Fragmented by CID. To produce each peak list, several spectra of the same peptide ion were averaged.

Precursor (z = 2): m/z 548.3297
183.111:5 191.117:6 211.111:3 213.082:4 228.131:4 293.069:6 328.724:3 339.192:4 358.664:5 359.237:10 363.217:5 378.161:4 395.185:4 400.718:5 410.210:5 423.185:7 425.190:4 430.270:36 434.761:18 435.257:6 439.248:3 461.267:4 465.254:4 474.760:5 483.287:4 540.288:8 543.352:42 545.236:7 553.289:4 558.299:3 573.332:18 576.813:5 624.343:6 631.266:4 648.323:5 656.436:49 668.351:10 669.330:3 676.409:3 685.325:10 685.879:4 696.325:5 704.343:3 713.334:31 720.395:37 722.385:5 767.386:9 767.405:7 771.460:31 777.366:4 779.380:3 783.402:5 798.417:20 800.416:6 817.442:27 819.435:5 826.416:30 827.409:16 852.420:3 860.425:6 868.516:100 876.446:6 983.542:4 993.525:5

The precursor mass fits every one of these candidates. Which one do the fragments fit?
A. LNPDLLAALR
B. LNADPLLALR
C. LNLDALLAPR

The answer is A. b and y ions matched in the spectrum: 10 for A, 5 for B and 3 for C.

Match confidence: near certain, 99%
Matched peaks: 213.082 is PD internal; 228.131 is b2; 328.724 is y6²⁺; 359.237 is y3; 423.185 is b4-NH3; 430.270 is y4; 434.761 is y8²⁺; 435.257 is y8²⁺ M+1; 439.248 is PDLL internal; 543.352 is y5; 553.289 is b5; 656.436 is y6; 771.460 is y7; 868.516 is y8